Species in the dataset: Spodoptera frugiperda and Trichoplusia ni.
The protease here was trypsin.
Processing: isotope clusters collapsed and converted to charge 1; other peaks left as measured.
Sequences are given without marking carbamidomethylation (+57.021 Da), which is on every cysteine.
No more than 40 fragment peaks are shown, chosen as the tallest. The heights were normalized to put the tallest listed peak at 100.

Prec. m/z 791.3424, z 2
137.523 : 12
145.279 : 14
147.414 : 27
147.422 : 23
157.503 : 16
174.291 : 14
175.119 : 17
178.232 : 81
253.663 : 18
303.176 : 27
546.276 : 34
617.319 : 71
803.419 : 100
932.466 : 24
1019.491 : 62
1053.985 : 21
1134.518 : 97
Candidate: SSGSEDSESVAGWAGR
Confidence: very high
Modified residues: none
Elemental formula: C63H96N20O28
Mass error: -0.0 ppm
Intensity explained: 66%
Bond coverage: 8 of 15
Peak annotations:
| m/z | ion |
|---|---|
| 175.119 | y1 |
| 303.176 | y3 |
| 546.276 | y5 |
| 617.319 | y6 |
| 803.419 | y8 |
| 932.466 | y9 |
| 1019.491 | y10 |
| 1134.518 | y11 |